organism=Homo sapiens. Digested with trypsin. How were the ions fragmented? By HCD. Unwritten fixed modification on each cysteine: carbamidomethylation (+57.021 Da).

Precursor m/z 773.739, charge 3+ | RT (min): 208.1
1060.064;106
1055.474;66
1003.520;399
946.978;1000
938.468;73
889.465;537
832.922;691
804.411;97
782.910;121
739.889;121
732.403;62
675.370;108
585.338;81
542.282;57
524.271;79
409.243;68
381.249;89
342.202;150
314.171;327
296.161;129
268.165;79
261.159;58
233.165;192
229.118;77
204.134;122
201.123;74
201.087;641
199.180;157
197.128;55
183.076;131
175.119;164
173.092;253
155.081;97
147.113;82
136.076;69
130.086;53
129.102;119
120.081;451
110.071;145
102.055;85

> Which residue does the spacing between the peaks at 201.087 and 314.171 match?
Gap 113.084: leucine or isoleucine (L/I), residue mass 113.084.

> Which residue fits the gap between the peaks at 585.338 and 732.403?
The step is 147.065; phenylalanine (F) has residue mass 147.068 and matches it.

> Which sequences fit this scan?
1. EALIDLGEEFSGRGIFPLAER (near certain, 99%)

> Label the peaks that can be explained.
a1 102.055 | imm F 120.081 | a2 173.092 | y1 175.119 | b2-H2O 183.076 | b2 201.087 | internal-ID-CO 201.123 | internal-ID 229.118 | internal-IF-CO 233.165 | internal-IF 261.159 | b3-H2O 296.161 | b3 314.171 | internal-LID 342.202 | b4-H2O 409.243 | b5-H2O 524.271 | b5 542.282 | y5 585.338 | y12 2+ 675.370 | y6 732.403 | y13 2+ 739.889 | y14 2+ 804.411 | y15 2+ 832.922 | y16 2+ 889.465 | y17-NH3 2+ 938.468 | y17 2+ 946.978 | y18 2+ 1003.520 | y19 2+ 1060.064

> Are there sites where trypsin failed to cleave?
Uncut after R13; total 1.

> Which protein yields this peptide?
Cytochrome P450 2C9 (CYP2C9, P11712), residues 85 to 105.

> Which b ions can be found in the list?
b2, b3 and b5.